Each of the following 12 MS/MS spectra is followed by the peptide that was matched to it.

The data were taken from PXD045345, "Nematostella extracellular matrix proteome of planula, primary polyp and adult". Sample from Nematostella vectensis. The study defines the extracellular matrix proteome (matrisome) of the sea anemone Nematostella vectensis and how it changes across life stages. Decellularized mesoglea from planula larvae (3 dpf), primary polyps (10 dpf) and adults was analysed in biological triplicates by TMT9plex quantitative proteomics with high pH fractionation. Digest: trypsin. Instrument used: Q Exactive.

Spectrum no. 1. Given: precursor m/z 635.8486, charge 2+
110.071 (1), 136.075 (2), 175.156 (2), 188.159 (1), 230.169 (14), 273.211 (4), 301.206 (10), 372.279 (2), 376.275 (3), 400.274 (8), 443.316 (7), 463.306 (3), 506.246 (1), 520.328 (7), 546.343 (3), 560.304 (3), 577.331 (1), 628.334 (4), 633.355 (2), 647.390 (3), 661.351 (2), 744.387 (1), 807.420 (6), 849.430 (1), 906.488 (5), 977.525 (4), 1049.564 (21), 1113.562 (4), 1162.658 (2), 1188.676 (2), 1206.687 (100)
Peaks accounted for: 376.275 -> y1; 463.306 -> y2; 301.206 -> b1; 400.274 -> b2; 560.304 -> b3; 661.351 -> b4; 546.343 -> y3-CH4SO; 647.390 -> y4-CH4SO; 807.420 -> y5-CH4SO; 906.488 -> y6-CH4SO; 744.387 -> b5-CH4SO; 273.211 -> a1; 372.279 -> a2; 633.355 -> a4; 230.169 -> tag ion
Peptide: [+229.1629]-AVC[+57.0215]TM[+15.9949]SK[+229.1629]
Certainty: confident
Also possible: none
Precursor error: -0.0 ppm | Bond coverage: 6 of 6 | Source protein: Uncharacterized protein (NEMVEDRAFT_v1g239814, A7RPN4) | Residues: 560-566 | Order not fixed by the main ion series: none

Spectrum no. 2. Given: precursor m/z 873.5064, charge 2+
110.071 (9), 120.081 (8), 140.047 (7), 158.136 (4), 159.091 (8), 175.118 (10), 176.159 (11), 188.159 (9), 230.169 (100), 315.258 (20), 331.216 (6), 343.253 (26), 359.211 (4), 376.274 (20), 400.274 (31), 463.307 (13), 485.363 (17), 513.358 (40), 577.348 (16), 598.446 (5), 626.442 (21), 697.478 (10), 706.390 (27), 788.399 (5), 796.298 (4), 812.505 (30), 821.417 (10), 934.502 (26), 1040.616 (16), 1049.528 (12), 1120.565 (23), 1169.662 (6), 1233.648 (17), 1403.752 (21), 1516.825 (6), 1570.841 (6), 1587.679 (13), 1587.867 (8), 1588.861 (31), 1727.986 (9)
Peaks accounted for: 376.274 -> y1; 463.307 -> y2; 577.348 -> y3; 706.390 -> y4; 821.417 -> y5; 934.502 -> y6; 1049.528 -> y7; 1120.565 -> y8; 1233.648 -> y9; 1403.752 -> y11; 343.253 -> b1; 400.274 -> b2; 513.358 -> b3; 626.442 -> b4; 697.478 -> b5; 812.505 -> b6; 1040.616 -> b8; 1169.662 -> b9; 315.258 -> a1; 485.363 -> a3; 598.446 -> a4; 230.169 -> tag ion
Peptide: [+229.1629]-IGIIADLDENSK[+229.1629]
Certainty: confident
Also possible: none
Precursor error: +0.3 ppm | Bond coverage: 11 of 11 | Source protein: Soluble calcium-activated nucleotidase 1 (NEMVEDRAFT_v1g175561, A7SYE9) | Residues: 84-95 | Order not fixed by the main ion series: none

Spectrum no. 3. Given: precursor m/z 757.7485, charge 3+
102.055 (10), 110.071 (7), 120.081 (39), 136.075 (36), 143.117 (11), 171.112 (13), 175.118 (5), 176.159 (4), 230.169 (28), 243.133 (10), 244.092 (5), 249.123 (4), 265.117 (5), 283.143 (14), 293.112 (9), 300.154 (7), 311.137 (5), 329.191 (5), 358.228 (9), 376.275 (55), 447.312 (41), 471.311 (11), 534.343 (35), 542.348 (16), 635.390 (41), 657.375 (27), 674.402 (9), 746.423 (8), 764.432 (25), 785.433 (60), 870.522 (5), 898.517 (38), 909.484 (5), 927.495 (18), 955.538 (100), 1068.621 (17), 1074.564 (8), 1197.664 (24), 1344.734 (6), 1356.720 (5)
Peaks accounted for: 376.275 -> y1; 447.312 -> y2; 534.343 -> y3; 635.390 -> y4; 764.432 -> y5; 927.495 -> y6; 1074.564 -> y7; 358.228 -> b1; 471.311 -> b2; 542.348 -> b3; 657.375 -> b4; 785.433 -> b5; 898.517 -> b6; 955.538 -> b7; 1068.621 -> b8; 1197.664 -> b9; 1344.734 -> b10; 746.423 -> y5-H2O; 909.484 -> y6-H2O; 870.522 -> a6; 143.117 -> int(LG-CO); 171.112 -> int(LG); 243.133 -> int(LE); 244.092 -> int(DQ); 265.117 -> int(YE-CO); 283.143 -> int(FY-CO); 293.112 -> int(YE); 300.154 -> int(LAD); 311.137 -> int(FY); 102.055 -> E immonium; 120.081 -> F immonium; 136.075 -> Y immonium; 230.169 -> tag ion
Peptide: [+229.1629]-QLADQLGLEFYETSAK[+229.1629]
Certainty: confident
Also possible: none
Precursor error: +1.6 ppm | Bond coverage: 15 of 15 | Source protein: Ras-related protein Rab-3 (NEMVEDRAFT_v1g191466, A7SMW8) | Residues: 151-166 | Order not fixed by the main ion series: none

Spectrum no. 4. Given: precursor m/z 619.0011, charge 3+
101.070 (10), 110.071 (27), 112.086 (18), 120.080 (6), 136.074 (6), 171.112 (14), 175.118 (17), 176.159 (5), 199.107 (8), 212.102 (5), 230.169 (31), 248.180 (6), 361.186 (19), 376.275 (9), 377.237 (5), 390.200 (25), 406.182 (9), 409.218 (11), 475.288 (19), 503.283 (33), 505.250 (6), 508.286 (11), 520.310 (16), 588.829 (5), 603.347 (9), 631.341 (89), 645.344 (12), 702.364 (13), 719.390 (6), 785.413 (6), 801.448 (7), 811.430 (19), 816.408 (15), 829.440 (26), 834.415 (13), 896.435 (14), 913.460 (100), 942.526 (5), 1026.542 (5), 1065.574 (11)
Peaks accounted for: 175.118 -> y1; 409.218 -> y3; 508.286 -> y4; 645.344 -> y5; 702.364 -> y6; 816.408 -> y7; 913.460 -> y8; 1026.542 -> y9; 390.200 -> b1; 503.283 -> b2; 631.341 -> b3; 829.440 -> b5; 942.526 -> b6; 896.435 -> y8-NH3; 811.430 -> b5-H2O; 475.288 -> a2; 603.347 -> a3; 801.448 -> a5; 171.112 -> int(PT-CO); 199.107 -> int(PT); 212.102 -> int(PN); 406.182 -> int(PNGH); 505.250 -> int(PNGHV); 101.070 -> Q immonium; 110.071 -> H immonium; 112.086 -> R-NH3 immonium; 120.080 -> F immonium; 230.169 -> tag ion
Peptide: [+229.1629]-C[+57.0215]LQPTIPNGHVSFR
Certainty: confident
Also possible: none
Precursor error: +2.2 ppm | Bond coverage: 11 of 13 | Source protein: C3/C5 convertase (NvBf-1, B9X082) | Residues: 93-106 | Order not fixed by the main ion series: P4-T5, S12-F13

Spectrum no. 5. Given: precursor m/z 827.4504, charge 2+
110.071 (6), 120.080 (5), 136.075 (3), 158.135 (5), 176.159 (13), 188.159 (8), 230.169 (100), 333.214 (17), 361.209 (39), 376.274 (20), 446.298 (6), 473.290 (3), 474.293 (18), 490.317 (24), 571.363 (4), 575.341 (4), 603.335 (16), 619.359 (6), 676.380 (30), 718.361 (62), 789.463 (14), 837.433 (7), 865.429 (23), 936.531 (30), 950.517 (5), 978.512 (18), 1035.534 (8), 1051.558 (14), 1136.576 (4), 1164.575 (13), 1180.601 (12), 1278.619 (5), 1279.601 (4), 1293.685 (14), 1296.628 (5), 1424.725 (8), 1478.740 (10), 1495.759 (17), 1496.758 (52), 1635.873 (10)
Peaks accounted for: 376.274 -> y1; 490.317 -> y2; 619.359 -> y3; 676.380 -> y4; 789.463 -> y5; 936.531 -> y6; 1051.558 -> y7; 1180.601 -> y8; 1293.685 -> y9; 361.209 -> b1; 474.293 -> b2; 603.335 -> b3; 718.361 -> b4; 865.429 -> b5; 978.512 -> b6; 1035.534 -> b7; 1164.575 -> b8; 1278.619 -> b9; 473.290 -> y2-NH3; 333.214 -> a1; 446.298 -> a2; 575.341 -> a3; 837.433 -> a5; 950.517 -> a6; 1136.576 -> a8; 120.080 -> F immonium; 230.169 -> tag ion
Peptide: [+229.1629]-MLEDFLGENK[+229.1629]
Certainty: confident
Also possible: none
Precursor error: +0.8 ppm | Bond coverage: 9 of 9 | Source protein: Aminopeptidase (NEMVEDRAFT_v1g179195, A7RL33) | Residues: 482-491 | Order not fixed by the main ion series: none

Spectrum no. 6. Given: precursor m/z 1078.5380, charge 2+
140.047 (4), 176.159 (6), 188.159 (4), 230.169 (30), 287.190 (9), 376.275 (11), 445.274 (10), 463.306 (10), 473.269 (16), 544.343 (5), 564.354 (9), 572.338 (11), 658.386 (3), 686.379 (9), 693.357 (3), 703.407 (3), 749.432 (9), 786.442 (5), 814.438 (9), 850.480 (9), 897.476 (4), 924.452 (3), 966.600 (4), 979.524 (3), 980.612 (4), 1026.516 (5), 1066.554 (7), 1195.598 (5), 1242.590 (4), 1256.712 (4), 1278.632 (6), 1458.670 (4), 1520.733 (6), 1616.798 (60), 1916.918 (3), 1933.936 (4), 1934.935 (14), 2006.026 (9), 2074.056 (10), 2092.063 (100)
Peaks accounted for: 376.275 -> y1; 463.306 -> y2; 564.354 -> y3; 749.432 -> y5; 850.480 -> y6; 979.524 -> y7; 1066.554 -> y8; 1195.598 -> y9; 287.190 -> b1; 473.269 -> b2; 572.338 -> b3; 686.379 -> b4; 814.438 -> b5; 1278.632 -> y10-CH4SO; 1520.733 -> y12-CH4SO; 897.476 -> b6-CH4SO; 1026.516 -> b7-CH4SO; 1242.590 -> b9-CH4SO; 445.274 -> a2; 544.343 -> a3; 658.386 -> a4; 786.442 -> a5; 230.169 -> tag ion
Peptide: [+229.1629]-GWVNQM[+15.9949]ESETGQTSK[+229.1629]
Certainty: confident
Also possible: none
Precursor error: -0.3 ppm | Bond coverage: 13 of 14 | Source protein: Ras-GAP domain-containing protein (NEMVEDRAFT_v1g218988, A7SXE3) | Residues: 185-199 | Order not fixed by the main ion series: G11-Q12

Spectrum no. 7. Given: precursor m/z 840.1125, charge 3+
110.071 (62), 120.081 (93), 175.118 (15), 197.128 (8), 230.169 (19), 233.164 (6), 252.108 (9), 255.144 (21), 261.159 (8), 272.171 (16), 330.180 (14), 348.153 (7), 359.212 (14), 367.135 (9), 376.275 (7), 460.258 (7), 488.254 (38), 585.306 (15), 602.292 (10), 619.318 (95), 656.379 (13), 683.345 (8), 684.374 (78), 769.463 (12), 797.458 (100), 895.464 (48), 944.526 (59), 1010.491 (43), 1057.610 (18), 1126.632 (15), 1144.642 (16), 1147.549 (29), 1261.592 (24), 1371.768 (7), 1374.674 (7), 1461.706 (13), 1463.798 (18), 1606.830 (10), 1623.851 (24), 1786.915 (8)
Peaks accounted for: 175.118 -> y1; 272.171 -> y2; 619.318 -> y5; 895.464 -> y7; 1010.491 -> y8; 1147.549 -> y9; 1261.592 -> y10; 1374.674 -> y11; 1461.706 -> y12; 359.212 -> b1; 488.254 -> b2; 585.306 -> b3; 684.374 -> b4; 797.458 -> b5; 944.526 -> b6; 1057.610 -> b7; 1144.642 -> b8; 1371.768 -> b10; 1623.851 -> b12; 1786.915 -> b13; 255.144 -> y2-NH3; 602.292 -> y5-NH3; 1126.632 -> b8-H2O; 1606.830 -> b12-NH3; 460.258 -> a2; 656.379 -> a4; 769.463 -> a5; 197.128 -> int(PV); 233.164 -> int(IF-CO); 252.108 -> int(NH); 261.159 -> int(IF); 348.153 -> int(PYS); 367.135 -> int(NHD); 110.071 -> H immonium; 120.081 -> F immonium; 230.169 -> tag ion
Peptide: [+229.1629]-EEPVIFLSLNHDYIPYSPR
Certainty: confident
Also possible: none
Precursor error: +2.0 ppm | Bond coverage: 16 of 18 | Source protein: Paladin-like (NEMVEDRAFT_v1g109724, A7S980) | Residues: 83-101 | Order not fixed by the main ion series: P15-S17

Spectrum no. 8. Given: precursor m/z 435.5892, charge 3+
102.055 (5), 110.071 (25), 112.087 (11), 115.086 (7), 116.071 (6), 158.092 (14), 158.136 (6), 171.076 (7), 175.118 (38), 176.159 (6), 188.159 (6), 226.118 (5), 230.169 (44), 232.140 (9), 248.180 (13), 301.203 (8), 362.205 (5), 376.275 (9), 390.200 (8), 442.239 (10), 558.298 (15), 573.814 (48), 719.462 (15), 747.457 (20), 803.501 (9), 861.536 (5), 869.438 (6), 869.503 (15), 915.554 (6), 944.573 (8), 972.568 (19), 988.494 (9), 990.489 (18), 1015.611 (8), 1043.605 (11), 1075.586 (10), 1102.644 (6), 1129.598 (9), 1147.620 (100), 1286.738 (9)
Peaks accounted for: 175.118 -> y1; 558.298 -> y5; 915.554 -> y6; 390.200 -> b1; 747.457 -> b2; 972.568 -> b4; 1043.605 -> b5; 158.092 -> y1-NH3; 362.205 -> a1; 719.462 -> a2; 944.573 -> a4; 1015.611 -> a5; 112.087 -> R-NH3 immonium; 230.169 -> tag ion
Peptide: [+229.1629]-C[+57.0215]K[+229.1629]PQASR
Certainty: confident
Also possible: none
Precursor error: +1.6 ppm | Bond coverage: 5 of 6 | Source protein: rRNA methyltransferase 2, mitochondrial (NEMVEDRAFT_v1g96085, A7RWX8) | Residues: 189-195 | Order not fixed by the main ion series: P3-Q4

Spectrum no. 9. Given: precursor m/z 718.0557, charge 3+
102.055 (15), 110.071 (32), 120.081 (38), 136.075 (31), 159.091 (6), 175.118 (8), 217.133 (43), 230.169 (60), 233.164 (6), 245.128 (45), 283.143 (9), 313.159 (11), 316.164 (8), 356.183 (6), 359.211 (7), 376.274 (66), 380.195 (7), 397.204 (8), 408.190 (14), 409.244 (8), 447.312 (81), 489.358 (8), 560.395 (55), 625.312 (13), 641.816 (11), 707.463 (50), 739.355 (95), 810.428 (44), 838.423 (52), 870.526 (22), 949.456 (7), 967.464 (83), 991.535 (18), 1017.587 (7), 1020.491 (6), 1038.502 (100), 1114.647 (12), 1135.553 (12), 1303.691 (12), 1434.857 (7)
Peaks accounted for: 376.274 -> y1; 447.312 -> y2; 560.395 -> y3; 707.463 -> y4; 870.526 -> y5; 1017.587 -> y6; 1114.647 -> y7; 359.211 -> b1; 625.312 -> b3; 313.159 -> b3++; 739.355 -> b4; 838.423 -> b5; 967.464 -> b6; 1038.502 -> b7; 1135.553 -> b8; 641.816 -> b9++; 949.456 -> b6-H2O; 1020.491 -> b7-H2O; 810.428 -> a5; 217.133 -> int(PF-CO); 245.128 -> int(PF); 316.164 -> int(APF); 397.204 -> int(VEAP); 408.190 -> int(PFY); 102.055 -> E immonium; 110.071 -> H immonium; 120.081 -> F immonium; 136.075 -> Y immonium; 230.169 -> tag ion
Peptide: [+229.1629]-EHENVEAPFYFLAK[+229.1629]
Certainty: confident
Also possible: none
Precursor error: +2.2 ppm | Bond coverage: 12 of 13 | Source protein: Intraflagellar transport protein 27 homolog (NEMVEDRAFT_v1g245244, A7SH53) | Residues: 157-170 | Order not fixed by the main ion series: H2-E3

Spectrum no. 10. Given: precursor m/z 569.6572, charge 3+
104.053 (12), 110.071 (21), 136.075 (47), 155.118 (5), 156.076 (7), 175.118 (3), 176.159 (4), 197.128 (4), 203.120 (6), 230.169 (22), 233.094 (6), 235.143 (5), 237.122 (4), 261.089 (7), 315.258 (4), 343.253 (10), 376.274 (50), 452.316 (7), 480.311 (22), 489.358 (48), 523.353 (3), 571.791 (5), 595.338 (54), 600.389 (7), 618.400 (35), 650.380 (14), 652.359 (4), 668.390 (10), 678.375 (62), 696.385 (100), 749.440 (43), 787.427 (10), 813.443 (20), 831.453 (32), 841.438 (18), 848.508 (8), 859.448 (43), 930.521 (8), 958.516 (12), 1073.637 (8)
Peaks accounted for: 376.274 -> y1; 489.358 -> y2; 618.400 -> y3; 749.440 -> y4; 848.508 -> y5; 343.253 -> b1; 480.311 -> b2; 595.338 -> b3; 696.385 -> b4; 859.448 -> b5; 958.516 -> b6; 600.389 -> y3-H2O; 678.375 -> b4-H2O; 841.438 -> b5-H2O; 315.258 -> a1; 452.316 -> a2; 668.390 -> a4; 831.453 -> a5; 930.521 -> a6; 233.094 -> int(ME-CO); 261.089 -> int(ME); 104.053 -> M immonium; 110.071 -> H immonium; 136.075 -> Y immonium; 230.169 -> tag ion
Peptide: [+229.1629]-IHDTYVMELK[+229.1629]
Certainty: confident
Also possible: none
Precursor error: +1.1 ppm | Bond coverage: 9 of 9 | Source protein: Rab GTPase-activating protein 1 (NEMVEDRAFT_v1g192360, A7SQA7) | Residues: 280-289 | Order not fixed by the main ion series: none

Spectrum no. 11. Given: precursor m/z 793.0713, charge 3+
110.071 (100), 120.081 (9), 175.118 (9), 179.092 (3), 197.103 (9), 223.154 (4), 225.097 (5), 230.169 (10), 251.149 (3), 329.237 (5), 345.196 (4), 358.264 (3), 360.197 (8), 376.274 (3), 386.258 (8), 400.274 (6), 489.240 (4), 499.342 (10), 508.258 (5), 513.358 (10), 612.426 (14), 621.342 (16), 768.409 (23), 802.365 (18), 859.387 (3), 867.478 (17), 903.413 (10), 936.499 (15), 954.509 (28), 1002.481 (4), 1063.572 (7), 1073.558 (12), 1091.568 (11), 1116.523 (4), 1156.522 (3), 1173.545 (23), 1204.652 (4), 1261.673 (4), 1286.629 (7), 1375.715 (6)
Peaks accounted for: 175.118 -> y1; 360.197 -> y3; 489.240 -> y4; 802.365 -> y7; 903.413 -> y8; 1002.481 -> y9; 1116.523 -> y10; 1173.545 -> y11; 1286.629 -> y12; 345.196 -> b1; 508.258 -> b2; 621.342 -> b3; 768.409 -> b4; 867.478 -> b5; 954.509 -> b6; 1091.568 -> b7; 1204.652 -> b8; 1261.673 -> b9; 1375.715 -> b10; 1156.522 -> y11-NH3; 936.499 -> b6-H2O; 1073.558 -> b7-H2O; 1063.572 -> a7; 197.103 -> int(SH-CO); 223.154 -> int(HI-CO); 225.097 -> int(SH); 251.149 -> int(HI); 110.071 -> H immonium; 120.081 -> F immonium; 230.169 -> tag ion
Peptide: [+229.1629]-DYLFVSHIGNVTPSEEGQR
Certainty: confident
Also possible: none
Precursor error: +0.3 ppm | Bond coverage: 15 of 18 | Source protein: Collagen type IV alpha-3-binding protein (NEMVEDRAFT_v1g233609, A7SUD4) | Residues: 435-453 | Order not fixed by the main ion series: P13-E15, G17-Q18

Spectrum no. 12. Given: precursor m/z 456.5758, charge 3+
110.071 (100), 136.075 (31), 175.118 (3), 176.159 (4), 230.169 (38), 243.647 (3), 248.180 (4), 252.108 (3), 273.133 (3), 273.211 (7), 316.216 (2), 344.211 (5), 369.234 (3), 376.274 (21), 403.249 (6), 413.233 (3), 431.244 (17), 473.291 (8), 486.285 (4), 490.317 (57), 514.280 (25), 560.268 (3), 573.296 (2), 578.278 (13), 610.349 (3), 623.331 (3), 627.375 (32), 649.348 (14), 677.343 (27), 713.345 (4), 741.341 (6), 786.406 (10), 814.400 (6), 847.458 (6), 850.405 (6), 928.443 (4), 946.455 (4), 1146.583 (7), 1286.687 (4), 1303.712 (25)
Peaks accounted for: 376.274 -> y1; 490.317 -> y2; 627.375 -> y3; 344.211 -> b1; 431.244 -> b2; 578.278 -> b3; 741.341 -> b4; 473.291 -> y2-NH3; 610.349 -> y3-NH3; 413.233 -> b2-H2O; 514.280 -> b3-CH4SO; 560.268 -> b3-H2O; 677.343 -> b4-CH4SO; 814.400 -> b5-CH4SO; 928.443 -> b6-CH4SO; 316.216 -> a1; 403.249 -> a2; 713.345 -> a4; 252.108 -> int(HN); 110.071 -> H immonium; 136.075 -> Y immonium; 230.169 -> tag ion
Peptide: [+229.1629]-NSM[+15.9949]YHNK[+229.1629]
Certainty: confident
Also possible: none
Precursor error: -1.0 ppm | Bond coverage: 6 of 6 | Source protein: type I protein arginine methyltransferase (NEMVEDRAFT_v1g179399, A7RLI7) | Residues: 87-93 | Order not fixed by the main ion series: none